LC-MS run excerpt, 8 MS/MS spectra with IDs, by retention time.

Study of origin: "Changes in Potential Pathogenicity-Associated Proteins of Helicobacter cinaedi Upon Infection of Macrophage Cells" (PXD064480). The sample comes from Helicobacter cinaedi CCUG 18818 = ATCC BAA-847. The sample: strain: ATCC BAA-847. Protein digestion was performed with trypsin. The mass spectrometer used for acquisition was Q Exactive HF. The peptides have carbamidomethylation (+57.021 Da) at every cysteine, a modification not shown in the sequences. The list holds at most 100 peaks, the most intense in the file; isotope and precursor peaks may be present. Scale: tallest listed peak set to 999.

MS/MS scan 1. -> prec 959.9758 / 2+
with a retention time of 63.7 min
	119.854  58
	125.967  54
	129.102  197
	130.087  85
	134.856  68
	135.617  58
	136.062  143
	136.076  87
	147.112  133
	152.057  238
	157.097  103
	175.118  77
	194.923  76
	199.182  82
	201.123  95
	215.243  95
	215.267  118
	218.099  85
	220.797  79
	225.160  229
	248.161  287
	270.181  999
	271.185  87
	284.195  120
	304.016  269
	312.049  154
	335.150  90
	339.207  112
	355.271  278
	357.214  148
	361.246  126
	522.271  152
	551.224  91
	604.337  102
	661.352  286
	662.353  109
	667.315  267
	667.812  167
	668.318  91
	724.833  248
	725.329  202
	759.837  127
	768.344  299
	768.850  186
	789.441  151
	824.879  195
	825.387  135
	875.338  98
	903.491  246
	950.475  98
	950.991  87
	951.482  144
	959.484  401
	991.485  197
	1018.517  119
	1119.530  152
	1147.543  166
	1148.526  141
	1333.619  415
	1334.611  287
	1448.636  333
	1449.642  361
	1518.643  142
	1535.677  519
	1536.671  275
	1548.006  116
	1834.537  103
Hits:
1. VGLLSN[+0.9840]GEEDNKGNELTK with an M+1 precursor | probable
Monoisotopic mass: 1916.9327 Da | Share of listed intensity explained: 64% | Organism: Helicobacter cinaedi
Labelled peaks: 129.102 -> a2 | 130.087 -> y1-NH3 | 147.112 -> y1 | 157.097 -> b2 | 201.123 -> internal-LS | 248.161 -> y2 | 270.181 -> b3 | 271.185 -> b3 13C | 284.195 -> internal-GLL | 361.246 -> y3 | 604.337 -> y5 | 661.352 -> y6 | 662.353 -> y6 13C | 667.315 -> y12^2+ | 667.812 -> y12^2+ 13C | 668.318 -> y12^2+ 13C2 | 724.833 -> y13^2+ | 725.329 -> y13^2+ 13C | 759.837 -> y14-NH3^2+ | 768.344 -> y14^2+ | 768.850 -> y14^2+ 13C | 789.441 -> y7 | 824.879 -> y15^2+ | 825.387 -> y15^2+ 13C | 903.491 -> y8 | 950.475 -> precursor-H2O^2+ | 1018.517 -> y9 | 1147.543 -> y10 | 1333.619 -> y12 | 1334.611 -> y12 13C | 1448.636 -> y13 | 1449.642 -> y13 13C | 1518.643 -> y14-NH3 | 1535.677 -> y14 | 1536.671 -> y14 13C

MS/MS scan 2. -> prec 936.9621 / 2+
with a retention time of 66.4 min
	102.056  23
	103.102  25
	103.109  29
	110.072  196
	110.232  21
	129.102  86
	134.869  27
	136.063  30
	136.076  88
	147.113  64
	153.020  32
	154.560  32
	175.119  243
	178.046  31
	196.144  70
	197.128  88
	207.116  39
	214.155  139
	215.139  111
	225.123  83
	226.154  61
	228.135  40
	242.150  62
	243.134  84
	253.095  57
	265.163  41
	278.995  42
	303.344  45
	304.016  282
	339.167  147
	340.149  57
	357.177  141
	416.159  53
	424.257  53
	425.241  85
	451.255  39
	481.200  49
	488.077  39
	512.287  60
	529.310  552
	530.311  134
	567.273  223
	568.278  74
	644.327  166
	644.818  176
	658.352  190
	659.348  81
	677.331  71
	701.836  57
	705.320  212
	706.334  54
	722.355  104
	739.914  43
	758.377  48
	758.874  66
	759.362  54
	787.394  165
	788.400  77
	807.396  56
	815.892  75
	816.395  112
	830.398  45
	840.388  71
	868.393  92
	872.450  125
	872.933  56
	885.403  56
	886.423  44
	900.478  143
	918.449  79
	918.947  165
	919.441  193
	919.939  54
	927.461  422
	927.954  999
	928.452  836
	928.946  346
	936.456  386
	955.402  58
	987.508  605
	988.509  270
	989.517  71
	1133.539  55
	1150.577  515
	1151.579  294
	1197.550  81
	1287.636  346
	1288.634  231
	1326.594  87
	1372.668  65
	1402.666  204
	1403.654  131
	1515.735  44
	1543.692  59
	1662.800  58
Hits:
1. QLDIDHYSLEEPKER with an M+1 precursor | confident
Monoisotopic mass: 1870.9061 Da | Share of listed intensity explained: 77% | Organism: Helicobacter cinaedi
Labelled peaks: 102.056 -> Imm-E | 110.072 -> Imm-H | 136.076 -> Imm-Y | 175.119 -> y1 | 214.155 -> a2 | 215.139 -> internal-LE-CO | 225.123 -> b2-NH3 | 226.154 -> internal-PK | 242.150 -> b2 | 243.134 -> internal-LE | 253.095 -> internal-DH | 339.167 -> b3-H2O | 340.149 -> b3-NH3 | 357.177 -> b3 | 416.159 -> internal-DHY | 512.287 -> y4-NH3 | 529.310 -> y4 | 530.311 -> y4 13C | 567.273 -> b5-H2O | 568.278 -> b5-H2O 13C | 644.327 -> y10^2+ | 658.352 -> y5 | 701.836 -> y11^2+ | 705.320 -> b6-NH3 | 722.355 -> b6 | 758.377 -> y12^2+ | 758.874 -> y12^2+ 13C | 787.394 -> y6 | 788.400 -> y6 13C | 815.892 -> y13^2+ | 816.395 -> y13^2+ 13C | 868.393 -> b7-NH3 | 885.403 -> b7 | 900.478 -> y7 | 927.461 -> precursor-H2O^2+ | 927.954 -> precursor-NH3^2+ | 928.452 -> precursor-NH3^2+ 13C | 928.946 -> precursor-NH3^2+ 13C2 | 936.456 -> precursor^2+ | 987.508 -> y8 | 988.509 -> y8 13C | 989.517 -> y8 13C2 | 1133.539 -> y9-NH3 | 1150.577 -> y9 | 1151.579 -> y9 13C | 1197.550 -> b10-NH3 | 1287.636 -> y10 | 1288.634 -> y10 13C | 1326.594 -> b11-NH3 | 1402.666 -> y11 | 1515.735 -> y12

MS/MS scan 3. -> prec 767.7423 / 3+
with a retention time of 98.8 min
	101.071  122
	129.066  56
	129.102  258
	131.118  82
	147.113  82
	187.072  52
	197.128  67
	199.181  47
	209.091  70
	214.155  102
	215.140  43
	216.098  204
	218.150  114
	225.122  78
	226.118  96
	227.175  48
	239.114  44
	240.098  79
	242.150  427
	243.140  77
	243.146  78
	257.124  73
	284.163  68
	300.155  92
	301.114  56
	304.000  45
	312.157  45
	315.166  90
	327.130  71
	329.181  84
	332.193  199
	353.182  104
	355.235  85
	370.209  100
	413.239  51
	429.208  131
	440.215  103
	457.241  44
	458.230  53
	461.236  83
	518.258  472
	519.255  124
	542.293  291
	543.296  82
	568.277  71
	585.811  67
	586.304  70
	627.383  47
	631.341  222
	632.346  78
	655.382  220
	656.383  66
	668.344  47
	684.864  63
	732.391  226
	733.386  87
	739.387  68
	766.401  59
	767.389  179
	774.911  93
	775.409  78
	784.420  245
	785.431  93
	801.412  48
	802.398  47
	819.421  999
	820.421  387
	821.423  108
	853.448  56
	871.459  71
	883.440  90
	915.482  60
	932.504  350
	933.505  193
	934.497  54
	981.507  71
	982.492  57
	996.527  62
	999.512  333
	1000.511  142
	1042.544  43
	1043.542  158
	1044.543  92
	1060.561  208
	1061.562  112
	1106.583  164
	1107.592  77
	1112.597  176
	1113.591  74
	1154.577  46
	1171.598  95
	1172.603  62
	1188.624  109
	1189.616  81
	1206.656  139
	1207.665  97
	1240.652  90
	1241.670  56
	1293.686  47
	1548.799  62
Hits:
1. NKGEILESQLQQISTLGENAK with an M+1 precursor | confident
Monoisotopic mass: 2299.2020 Da | Share of listed intensity explained: 75% | Organism: Helicobacter cinaedi
Labelled peaks: 101.071 -> Imm-Q | 129.102 -> y1-H2O | 147.113 -> y1 | 187.072 -> internal-GE | 197.128 -> internal-TL-H2O | 199.181 -> internal-IL-CO | 214.155 -> internal-QL-CO | 215.140 -> internal-TL | 216.098 -> internal-SQ | 218.150 -> y2 | 226.118 -> b2-NH3 | 227.175 -> internal-IL | 242.150 -> internal-QL | 243.146 -> b2 | 257.124 -> internal-QQ | 300.155 -> internal-GEI | 301.114 -> internal-GEN | 315.166 -> y3-NH3 | 329.181 -> internal-SQL | 332.193 -> y3 | 370.209 -> internal-QLQ | 413.239 -> internal-GEIL | 429.208 -> b4 | 457.241 -> internal-SQLQ | 461.236 -> y4 | 518.258 -> y5 | 542.293 -> b5 | 543.296 -> b5 13C | 585.811 -> y11-H2O^2+ | 586.304 -> y11-NH3^2+ | 627.383 -> a6 | 631.341 -> y6 | 632.346 -> y6 13C | 655.382 -> b6 | 656.383 -> b6 13C | 684.864 -> b12^2+ | 732.391 -> y7 | 784.420 -> b7 | 801.412 -> y8-H2O | 802.398 -> y8-NH3 | 819.421 -> y8 | 820.421 -> y8 13C | 821.423 -> y8 13C2 | 853.448 -> b8-H2O | 871.459 -> b8 | 915.482 -> y9-NH3 | 932.504 -> y9 | 933.505 -> y9 13C | 981.507 -> b9-H2O | 982.492 -> b9-NH3 | 999.512 -> b9 | 1000.511 -> b9 13C | 1042.544 -> y10-H2O | 1043.542 -> y10-NH3 | 1044.543 -> y10-NH3 13C | 1060.561 -> y10 | 1061.562 -> y10 13C | 1112.597 -> b10 | 1113.591 -> b10 13C | 1171.598 -> y11-NH3 | 1172.603 -> y11-NH3 13C | 1188.624 -> y11 | 1240.652 -> b11

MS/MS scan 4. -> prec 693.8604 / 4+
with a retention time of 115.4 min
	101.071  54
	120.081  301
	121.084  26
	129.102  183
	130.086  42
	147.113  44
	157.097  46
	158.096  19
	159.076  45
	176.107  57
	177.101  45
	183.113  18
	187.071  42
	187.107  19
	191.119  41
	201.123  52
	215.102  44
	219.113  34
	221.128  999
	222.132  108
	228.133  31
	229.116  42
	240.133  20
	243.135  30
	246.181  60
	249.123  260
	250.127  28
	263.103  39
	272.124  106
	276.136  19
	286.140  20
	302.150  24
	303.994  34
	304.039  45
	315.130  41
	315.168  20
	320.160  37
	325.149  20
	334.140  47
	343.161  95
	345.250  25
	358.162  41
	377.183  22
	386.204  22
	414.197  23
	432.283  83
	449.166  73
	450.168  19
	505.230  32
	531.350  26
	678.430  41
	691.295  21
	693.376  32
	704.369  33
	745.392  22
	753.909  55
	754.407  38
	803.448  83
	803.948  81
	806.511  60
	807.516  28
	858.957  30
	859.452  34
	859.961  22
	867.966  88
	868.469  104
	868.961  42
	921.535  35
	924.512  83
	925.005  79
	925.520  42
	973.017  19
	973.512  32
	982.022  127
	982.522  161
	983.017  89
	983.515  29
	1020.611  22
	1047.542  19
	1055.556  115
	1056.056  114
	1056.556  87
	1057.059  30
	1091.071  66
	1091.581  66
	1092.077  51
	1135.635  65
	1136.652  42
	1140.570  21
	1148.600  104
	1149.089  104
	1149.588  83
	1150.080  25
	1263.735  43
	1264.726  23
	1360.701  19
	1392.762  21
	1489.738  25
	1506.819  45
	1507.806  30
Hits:
1. TFAGVDAFDIEVNEKDVDKFVSVVK with an M+1 precursor | confident
Monoisotopic mass: 2770.4065 Da | Share of listed intensity explained: 85%
Labelled peaks: 120.081 -> Imm-F | 121.084 -> Imm-F 13C | 129.102 -> y1-H2O | 130.086 -> y1-NH3 | 147.113 -> y1 | 157.097 -> internal-GV | 159.076 -> internal-DA-CO | 187.071 -> internal-DA | 187.107 -> internal-VS | 191.119 -> internal-FA-CO | 201.123 -> internal-DI-CO | 215.102 -> internal-VD | 219.113 -> internal-FA | 221.128 -> a2 | 222.132 -> a2 13C | 228.133 -> internal-AGV | 229.116 -> internal-DI | 243.135 -> internal-IE | 246.181 -> y2 | 249.123 -> b2 | 250.127 -> b2 13C | 263.103 -> internal-FD | 272.124 -> internal-GVD | 276.136 -> internal-FAG | 286.140 -> internal-VDA | 302.150 -> b3-H2O | 320.160 -> b3 | 325.149 -> internal-EVN-H2O | 334.140 -> internal-DAF | 343.161 -> internal-EVN | 345.250 -> y3 | 358.162 -> internal-DIE | 377.183 -> b4 | 432.283 -> y4 | 449.166 -> internal-DAFD | 450.168 -> internal-DAFD 13C | 505.230 -> internal-FDIE | 531.350 -> y5 | 678.430 -> y6 | 745.392 -> y13-NH3^2+ | 753.909 -> y13^2+ | 754.407 -> y13^2+ 13C | 803.448 -> y14^2+ | 803.948 -> y14^2+ 13C | 806.511 -> y7 | 807.516 -> y7 13C | 858.957 -> y15-H2O^2+ | 859.452 -> y15-H2O^2+ 13C | 867.966 -> y15^2+ | 868.469 -> y15^2+ 13C | 921.535 -> y8 | 924.512 -> y16^2+ | 925.005 -> y16^2+ 13C | 973.017 -> y17-H2O^2+ | 973.512 -> y17-NH3^2+ | 982.022 -> y17^2+ | 982.522 -> y17^2+ 13C | 983.017 -> y17^2+ 13C2 | 983.515 -> y17^2+ 13C3 | 1020.611 -> y9 | 1055.556 -> y18^2+ | 1056.056 -> y18^2+ 13C | 1056.556 -> y18^2+ 13C2 | 1057.059 -> y18^2+ 13C3 | 1091.071 -> y19^2+ | 1091.581 -> y19^2+ 13C | 1092.077 -> y19^2+ 13C2 | 1135.635 -> y10 | 1148.600 -> y20^2+ | 1263.735 -> y11 | 1392.762 -> y12 | 1506.819 -> y13

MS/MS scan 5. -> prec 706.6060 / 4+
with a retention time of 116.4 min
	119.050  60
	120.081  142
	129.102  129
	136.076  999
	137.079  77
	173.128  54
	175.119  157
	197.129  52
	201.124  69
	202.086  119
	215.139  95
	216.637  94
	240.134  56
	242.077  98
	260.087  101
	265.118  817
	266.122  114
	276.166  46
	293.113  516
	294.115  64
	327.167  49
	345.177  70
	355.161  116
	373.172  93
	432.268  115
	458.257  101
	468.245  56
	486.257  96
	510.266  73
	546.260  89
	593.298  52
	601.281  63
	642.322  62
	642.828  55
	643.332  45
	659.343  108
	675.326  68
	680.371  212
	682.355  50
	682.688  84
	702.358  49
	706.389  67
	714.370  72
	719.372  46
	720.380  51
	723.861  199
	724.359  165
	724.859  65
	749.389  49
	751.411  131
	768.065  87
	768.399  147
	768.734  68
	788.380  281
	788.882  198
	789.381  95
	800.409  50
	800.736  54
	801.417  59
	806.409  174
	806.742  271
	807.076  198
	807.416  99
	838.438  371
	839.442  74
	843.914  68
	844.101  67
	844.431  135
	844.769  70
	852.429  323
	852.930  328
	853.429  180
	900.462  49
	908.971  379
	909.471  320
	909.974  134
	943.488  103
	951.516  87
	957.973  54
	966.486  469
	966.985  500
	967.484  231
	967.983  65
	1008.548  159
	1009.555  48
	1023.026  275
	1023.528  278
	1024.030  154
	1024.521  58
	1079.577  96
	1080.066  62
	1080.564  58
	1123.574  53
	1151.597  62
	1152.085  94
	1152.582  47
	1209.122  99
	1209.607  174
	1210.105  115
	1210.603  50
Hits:
1. YELN[+0.9840]GSLLDIKEYGFNFVATDTRR with an M+1 precursor | probable
Monoisotopic mass: 2821.3923 Da | Share of listed intensity explained: 75% | Organism: Helicobacter cinaedi
Labelled peaks: 120.081 -> Imm-F | 136.076 -> Imm-Y | 137.079 -> Imm-Y 13C | 173.128 -> internal-SL-CO | 175.119 -> y1 | 201.124 -> internal-SL | 216.637 -> y3^2+ | 242.077 -> internal-N[+0.9840]GS-H2O | 260.087 -> internal-N[+0.9840]GS | 265.118 -> a2 | 266.122 -> a2 13C | 293.113 -> b2 | 294.115 -> b2 13C | 373.172 -> internal-LN[+0.9840]GS | 432.268 -> y3 | 486.257 -> internal-DIKE | 642.322 -> y11^2+ | 642.828 -> y11^2+ 13C | 643.332 -> y11^2+ 13C2 | 682.355 -> y17^3+ | 682.688 -> y17^3+ 13C | 702.358 -> y6-NH3 | 719.372 -> y6 | 720.380 -> y6 13C | 723.861 -> y12^2+ | 724.359 -> y12^2+ 13C | 724.859 -> y12^2+ 13C2 | 768.065 -> y20^3+ | 768.399 -> y20^3+ 13C | 768.734 -> y20^3+ 13C2 | 788.380 -> y13^2+ | 788.882 -> y13^2+ 13C | 789.381 -> y13^2+ 13C2 | 801.417 -> y7-NH3 | 806.409 -> y21^3+ | 806.742 -> y21^3+ 13C | 807.076 -> y21^3+ 13C2 | 807.416 -> y21^3+ 13C3 | 843.914 -> y14-NH3^2+ | 844.101 -> y22^3+ | 844.431 -> y22^3+ 13C | 844.769 -> y22^3+ 13C2 | 852.429 -> y14^2+ | 852.930 -> y14^2+ 13C | 853.429 -> y14^2+ 13C2 | 900.462 -> y15-NH3^2+ | 908.971 -> y15^2+ | 909.471 -> y15^2+ 13C | 909.974 -> y15^2+ 13C2 | 957.973 -> y16-NH3^2+ | 966.486 -> y16^2+ | 966.985 -> y16^2+ 13C | 967.484 -> y16^2+ 13C2 | 967.983 -> y16^2+ 13C3 | 1023.026 -> y17^2+ | 1023.528 -> y17^2+ 13C | 1024.030 -> y17^2+ 13C2 | 1151.597 -> y20^2+ | 1209.607 -> y10-NH3 | 1210.603 -> y10-NH3 13C

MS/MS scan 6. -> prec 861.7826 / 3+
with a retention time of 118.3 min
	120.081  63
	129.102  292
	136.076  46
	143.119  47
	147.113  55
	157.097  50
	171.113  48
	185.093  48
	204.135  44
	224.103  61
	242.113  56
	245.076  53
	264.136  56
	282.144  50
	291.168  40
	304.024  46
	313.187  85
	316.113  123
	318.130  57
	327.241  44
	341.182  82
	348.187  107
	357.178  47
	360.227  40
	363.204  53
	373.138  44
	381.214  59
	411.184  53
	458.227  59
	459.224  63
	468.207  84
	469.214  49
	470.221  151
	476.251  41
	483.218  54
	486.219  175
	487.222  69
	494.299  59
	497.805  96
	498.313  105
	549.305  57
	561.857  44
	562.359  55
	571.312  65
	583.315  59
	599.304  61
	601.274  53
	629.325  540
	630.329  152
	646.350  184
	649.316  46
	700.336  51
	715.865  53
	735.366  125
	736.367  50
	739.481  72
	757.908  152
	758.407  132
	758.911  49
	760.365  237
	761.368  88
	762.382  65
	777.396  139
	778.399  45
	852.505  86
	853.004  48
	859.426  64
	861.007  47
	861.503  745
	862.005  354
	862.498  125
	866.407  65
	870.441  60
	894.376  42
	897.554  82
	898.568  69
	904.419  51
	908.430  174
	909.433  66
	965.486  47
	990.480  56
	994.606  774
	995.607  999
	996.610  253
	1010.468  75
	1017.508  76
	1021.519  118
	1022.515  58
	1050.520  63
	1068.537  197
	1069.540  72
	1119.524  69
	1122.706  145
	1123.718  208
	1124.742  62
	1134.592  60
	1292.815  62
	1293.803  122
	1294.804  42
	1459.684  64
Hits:
1. KSYGISFSPTPPSVILMMGLQGSGK with an M+1 precursor | confident
Monoisotopic mass: 2581.3284 Da | Share of listed intensity explained: 35% | Organism: Helicobacter cinaedi
Labelled peaks: 120.081 -> Imm-F | 129.102 -> y1-H2O | 136.076 -> Imm-Y | 147.113 -> y1 | 204.135 -> y2 | 264.136 -> internal-PPS-H2O | 282.144 -> internal-PPS | 291.168 -> y3 | 348.187 -> y4 | 381.214 -> internal-PPSV | 458.227 -> y5-H2O | 459.224 -> y5-NH3 | 476.251 -> y5 | 494.299 -> internal-PPSVI | 549.305 -> b5 | 571.312 -> y6-H2O | 629.325 -> y7-NH3 | 630.329 -> y7-NH3 13C | 646.350 -> y7 | 715.865 -> b14-H2O^2+ | 757.908 -> y15^2+ | 758.407 -> y15^2+ 13C | 758.911 -> y15^2+ 13C2 | 760.365 -> y8-NH3 | 761.368 -> y8-NH3 13C | 777.396 -> y8 | 778.399 -> y8 13C | 870.441 -> b8 | 908.430 -> y9 | 909.433 -> y9 13C | 965.486 -> y19-NH3^2+ | 1017.508 -> y20^2+ | 1021.519 -> y10 | 1022.515 -> y10 13C | 1050.520 -> b10-H2O | 1068.537 -> b10 | 1069.540 -> b10 13C | 1134.592 -> y11

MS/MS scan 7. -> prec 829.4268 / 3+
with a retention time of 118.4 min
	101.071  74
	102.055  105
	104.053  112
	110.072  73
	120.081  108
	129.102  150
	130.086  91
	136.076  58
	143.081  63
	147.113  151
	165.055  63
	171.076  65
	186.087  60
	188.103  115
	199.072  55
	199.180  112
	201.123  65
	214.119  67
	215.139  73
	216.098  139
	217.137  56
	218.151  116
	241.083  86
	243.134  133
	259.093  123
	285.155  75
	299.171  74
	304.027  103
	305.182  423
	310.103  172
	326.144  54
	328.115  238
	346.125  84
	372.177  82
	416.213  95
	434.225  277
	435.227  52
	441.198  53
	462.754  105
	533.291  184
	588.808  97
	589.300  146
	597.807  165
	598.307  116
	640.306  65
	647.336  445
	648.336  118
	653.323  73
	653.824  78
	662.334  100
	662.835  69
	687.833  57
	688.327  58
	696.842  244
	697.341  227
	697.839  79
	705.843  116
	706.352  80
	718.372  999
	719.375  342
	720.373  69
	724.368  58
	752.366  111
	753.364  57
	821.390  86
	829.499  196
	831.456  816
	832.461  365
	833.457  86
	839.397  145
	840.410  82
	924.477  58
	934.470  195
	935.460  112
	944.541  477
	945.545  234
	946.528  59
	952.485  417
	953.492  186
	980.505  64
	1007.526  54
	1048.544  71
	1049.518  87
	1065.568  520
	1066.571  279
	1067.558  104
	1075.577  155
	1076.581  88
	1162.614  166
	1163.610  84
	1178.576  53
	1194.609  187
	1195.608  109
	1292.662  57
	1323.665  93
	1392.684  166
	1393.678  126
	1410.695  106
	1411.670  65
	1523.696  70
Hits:
1. NTQSLAHSIIEESMLLANVESAK with an M+1 precursor | confident
Monoisotopic mass: 2484.2530 Da | Share of listed intensity explained: 85% | Organism: Helicobacter cinaedi
Labelled peaks: 101.071 -> Imm-Q | 102.055 -> Imm-E | 104.053 -> Imm-M | 110.072 -> Imm-H | 129.102 -> y1-H2O | 130.086 -> y1-NH3 | 147.113 -> y1 | 186.087 -> internal-AN | 188.103 -> a2 | 199.072 -> b2-NH3 | 201.123 -> y2-NH3 | 214.119 -> internal-NV | 215.139 -> internal-IE-CO | 216.098 -> b2 | 218.151 -> y2 | 241.083 -> internal-EE-H2O | 243.134 -> internal-IE | 259.093 -> internal-EE | 285.155 -> internal-ANV | 299.171 -> internal-LAN | 305.182 -> y3 | 326.144 -> b3-H2O | 328.115 -> internal-EES-H2O | 346.125 -> internal-EES | 372.177 -> internal-IEE | 416.213 -> y4-H2O | 434.225 -> y4 | 435.227 -> y4 13C | 533.291 -> y5 | 588.808 -> b11-H2O^2+ | 589.300 -> b11-NH3^2+ | 597.807 -> b11^2+ | 598.307 -> b11^2+ 13C | 647.336 -> y6 | 648.336 -> y6 13C | 653.323 -> b12-H2O^2+ | 653.824 -> b12-NH3^2+ | 662.334 -> b12^2+ | 662.835 -> b12^2+ 13C | 696.842 -> b13-H2O^2+ | 697.341 -> b13-H2O^2+ 13C | 697.839 -> b13-H2O^2+ 13C2 | 705.843 -> b13^2+ | 718.372 -> y7 | 719.375 -> y7 13C | 720.373 -> y7 13C2 | 752.366 -> b7 | 753.364 -> b7 13C | 821.390 -> b8-H2O | 831.456 -> y8 | 832.461 -> y8 13C | 833.457 -> y8 13C2 | 839.397 -> b8 | 934.470 -> b9-H2O | 935.460 -> b9-NH3 | 944.541 -> y9 | 945.545 -> y9 13C | 952.485 -> b9 | 953.492 -> b9 13C | 1048.544 -> b10-NH3 | 1065.568 -> b10 | 1066.571 -> b10 13C | 1075.577 -> y10 | 1076.581 -> y10 13C | 1162.614 -> y11 | 1163.610 -> y11 13C | 1194.609 -> b11 | 1195.608 -> b11 13C | 1323.665 -> b12 | 1392.684 -> b13-H2O | 1393.678 -> b13-H2O 13C | 1410.695 -> b13

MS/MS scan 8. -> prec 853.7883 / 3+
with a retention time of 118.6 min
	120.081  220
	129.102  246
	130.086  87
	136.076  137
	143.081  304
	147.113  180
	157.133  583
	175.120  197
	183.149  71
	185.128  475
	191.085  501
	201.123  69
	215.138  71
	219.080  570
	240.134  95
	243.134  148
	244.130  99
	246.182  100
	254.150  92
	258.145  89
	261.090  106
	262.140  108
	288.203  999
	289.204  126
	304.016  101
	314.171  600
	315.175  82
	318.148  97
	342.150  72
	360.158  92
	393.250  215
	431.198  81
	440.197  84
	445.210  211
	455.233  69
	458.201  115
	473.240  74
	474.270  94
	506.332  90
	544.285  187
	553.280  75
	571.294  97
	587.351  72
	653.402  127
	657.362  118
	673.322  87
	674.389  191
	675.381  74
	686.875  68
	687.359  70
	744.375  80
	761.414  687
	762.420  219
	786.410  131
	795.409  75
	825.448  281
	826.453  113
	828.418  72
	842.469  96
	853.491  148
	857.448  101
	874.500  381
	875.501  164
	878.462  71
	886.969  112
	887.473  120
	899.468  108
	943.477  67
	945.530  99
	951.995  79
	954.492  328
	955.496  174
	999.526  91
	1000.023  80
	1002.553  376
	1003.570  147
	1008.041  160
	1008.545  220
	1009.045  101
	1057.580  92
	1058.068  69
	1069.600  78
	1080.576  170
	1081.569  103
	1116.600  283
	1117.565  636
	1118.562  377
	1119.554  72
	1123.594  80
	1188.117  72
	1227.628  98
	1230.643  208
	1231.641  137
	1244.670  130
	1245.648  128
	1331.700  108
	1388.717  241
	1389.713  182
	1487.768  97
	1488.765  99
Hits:
1. AIEMVLEALTDKQNGAISSLADIR with an M+1 precursor | confident
Monoisotopic mass: 2557.3422 Da | Share of listed intensity explained: 52% | Organism: Helicobacter cinaedi
Labelled peaks: 157.133 -> a2 | 175.120 -> y1 | 185.128 -> b2 | 201.123 -> internal-IS | 215.138 -> internal-LT | 243.134 -> internal-IE | 244.130 -> internal-DK | 261.090 -> internal-EM | 288.203 -> y2 | 289.204 -> y2 13C | 314.171 -> b3 | 315.175 -> b3 13C | 342.150 -> internal-EMV-H2O | 360.158 -> internal-EMV | 445.210 -> b4 | 473.240 -> internal-IEMV | 474.270 -> y4 | 544.285 -> b5 | 587.351 -> y5 | 657.362 -> b6 | 674.389 -> y6 | 686.875 -> y13^2+ | 744.375 -> y7-NH3 | 761.414 -> y7 | 762.420 -> y7 13C | 786.410 -> b7 | 842.469 -> y16-H2O^2+ | 857.448 -> b8 | 874.500 -> y8 | 875.501 -> y8 13C | 878.462 -> y17-NH3^2+ | 886.969 -> y17^2+ | 887.473 -> y17^2+ 13C | 899.468 -> b17^2+ | 945.530 -> y9 | 999.526 -> y19-NH3^2+ | 1000.023 -> y19-NH3^2+ 13C | 1002.553 -> y10 | 1008.041 -> y19^2+ | 1008.545 -> y19^2+ 13C | 1009.045 -> y19^2+ 13C2 | 1057.580 -> y20^2+ | 1116.600 -> y11 | 1227.628 -> y12-NH3 | 1244.670 -> y12 | 1487.768 -> y14 | 1488.765 -> y14 13C